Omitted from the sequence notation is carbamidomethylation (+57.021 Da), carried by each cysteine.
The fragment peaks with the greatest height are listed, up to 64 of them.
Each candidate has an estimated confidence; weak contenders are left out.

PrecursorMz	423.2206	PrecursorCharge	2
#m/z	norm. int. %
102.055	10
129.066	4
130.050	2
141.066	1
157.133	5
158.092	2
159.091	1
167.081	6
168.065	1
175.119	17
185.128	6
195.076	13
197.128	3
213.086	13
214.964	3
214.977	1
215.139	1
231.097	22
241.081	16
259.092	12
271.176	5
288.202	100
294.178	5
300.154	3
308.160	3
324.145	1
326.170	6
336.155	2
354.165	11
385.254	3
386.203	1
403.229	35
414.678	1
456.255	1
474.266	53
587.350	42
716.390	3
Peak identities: y1 +R = 175.12, y2 +L = 288.20, y3 +D = 403.23, y4 +A = 474.27, y5 +L = 587.35, y5^2 = 294.18, y6 +E = 716.39, b2 +EE = 259.09, y1-NH3 = 158.09, y2-NH3 = 271.18, y3-NH3 = 386.20, y4-H2O = 456.26, b2-H2O = 241.08, b3-H2O = 354.17, a1 = 102.06, a2 = 231.10, int(LA-CO) = 157.13, int(LA) = 185.13, int(LAD) = 300.15
Peptide: EELADLR (confident)
Modified residues: none | Chemical formula: C35H60N10O14 | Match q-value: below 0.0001 | Protein match: Leucine-rich repeat flightless-interacting protein 2 (Lrrfip2, A0A668KLE1) | Position in protein: 510-516 | Taxon: Mus musculus | Neutral mass: 844.427 Da

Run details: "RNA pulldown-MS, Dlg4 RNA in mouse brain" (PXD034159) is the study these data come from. Taxonomy: Mus musculus. Conditions of this sample: material: brain lysate; extract: RNA pulldown eluate (biotin elution). Enzyme: trypsin. The mass spectrometer used for acquisition was Q Exactive HF.